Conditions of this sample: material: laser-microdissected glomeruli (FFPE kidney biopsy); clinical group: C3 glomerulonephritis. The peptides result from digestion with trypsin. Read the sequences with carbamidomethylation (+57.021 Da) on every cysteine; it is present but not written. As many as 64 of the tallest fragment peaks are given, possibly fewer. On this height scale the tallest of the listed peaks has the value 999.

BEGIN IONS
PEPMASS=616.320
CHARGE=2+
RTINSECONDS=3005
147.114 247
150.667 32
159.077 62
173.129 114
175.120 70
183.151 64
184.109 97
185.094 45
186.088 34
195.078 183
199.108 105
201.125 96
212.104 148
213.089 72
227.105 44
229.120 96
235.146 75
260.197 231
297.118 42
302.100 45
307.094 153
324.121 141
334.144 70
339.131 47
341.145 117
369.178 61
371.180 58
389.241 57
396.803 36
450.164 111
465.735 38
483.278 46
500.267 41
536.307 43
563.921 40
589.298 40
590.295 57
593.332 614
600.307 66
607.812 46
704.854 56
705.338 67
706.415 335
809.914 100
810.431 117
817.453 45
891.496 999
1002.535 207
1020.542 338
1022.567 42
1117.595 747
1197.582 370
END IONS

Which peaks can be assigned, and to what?
147.11 → y_1+ +K
260.20 → y_2+ +L
389.24 → y_3+ +E
536.31 → y_4+ +F
593.33 → y_5+ +G
706.42 → y_6+ +L
891.50 → y_8+ +GQ
1020.54 → y_9+ +E
1117.60 → y_10+ +P
212.10 → b_2+ +NP
341.15 → b_3+ +E
817.45 → y_7-NH3+
1002.54 → y_9-H2O+
195.08 → b_2-NH3+
324.12 → b_3-NH3+
184.11 → a_2+
607.81 → parent-NH3++
186.09 → GQ internal
199.11 → PE-CO internal
227.11 → PE internal

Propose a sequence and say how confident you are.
{"NPEGQLGFELK": "firm, 99%"}

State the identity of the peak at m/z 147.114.
m/z 147.114 is assigned as y_1+, that is, the last residue (K), charge 1+.

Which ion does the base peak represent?
The ion at m/z 891.496 is y_8+, corresponding to the last 8 residues (GQLGFELK), charge 1+.

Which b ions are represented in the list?
b2 and b3.